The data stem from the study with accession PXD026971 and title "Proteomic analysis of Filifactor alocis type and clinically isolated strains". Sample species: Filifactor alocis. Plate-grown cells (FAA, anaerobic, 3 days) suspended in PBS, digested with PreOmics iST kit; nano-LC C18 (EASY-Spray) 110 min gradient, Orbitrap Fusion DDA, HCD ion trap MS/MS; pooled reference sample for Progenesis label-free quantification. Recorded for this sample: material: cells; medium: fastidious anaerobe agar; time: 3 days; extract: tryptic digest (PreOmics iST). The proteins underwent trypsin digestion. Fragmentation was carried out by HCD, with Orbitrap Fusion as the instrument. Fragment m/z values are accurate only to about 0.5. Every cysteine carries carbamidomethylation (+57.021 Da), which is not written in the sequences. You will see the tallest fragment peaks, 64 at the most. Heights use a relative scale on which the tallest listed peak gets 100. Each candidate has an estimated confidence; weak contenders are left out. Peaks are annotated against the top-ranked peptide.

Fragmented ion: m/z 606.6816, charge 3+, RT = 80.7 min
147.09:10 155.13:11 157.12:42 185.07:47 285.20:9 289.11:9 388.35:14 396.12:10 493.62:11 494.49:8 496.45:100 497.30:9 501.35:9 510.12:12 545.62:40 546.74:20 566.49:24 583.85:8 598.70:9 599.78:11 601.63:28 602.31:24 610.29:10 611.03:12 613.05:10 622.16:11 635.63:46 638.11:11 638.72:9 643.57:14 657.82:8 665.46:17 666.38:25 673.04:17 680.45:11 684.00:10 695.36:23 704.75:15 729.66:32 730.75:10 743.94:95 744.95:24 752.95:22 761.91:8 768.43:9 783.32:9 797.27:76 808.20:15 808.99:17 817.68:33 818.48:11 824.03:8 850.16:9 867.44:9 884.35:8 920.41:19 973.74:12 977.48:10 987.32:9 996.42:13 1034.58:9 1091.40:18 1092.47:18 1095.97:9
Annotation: [(147.09, "y1 +K"), (289.11, "y3 +AA"), (388.35, "y4 +V"), (501.35, "y5 +I"), (977.48, "y9"), (1034.58, "y10 +G"), (610.29, "y12++ +QG"), (695.36, "y14++ +GI"), (743.94, "y15++ +P"), (496.45, "y15+++"), (817.68, "y16++ +F"), (545.62, "y16+++"), (185.07, "b2 +AI"), (157.12, "a2")]
Suggested sequence: AIFPGIQGGPLEHIVAAK
Estimated confidence: 99%
Mods: none
Molecular formula: C85H136N22O22
Error: +1.7 ppm
Matched intensity: 37%
Backbone bonds with an ion: 10 of 17
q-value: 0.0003
Source protein: Serine hydroxymethyltransferase (glyA, D6GS73)
Organism: Filifactor alocis
Precursor neutral mass: 1817.023 Da
Order not shown by the fragments: A1-I2, G5-I6, Q7-G8, P10-H13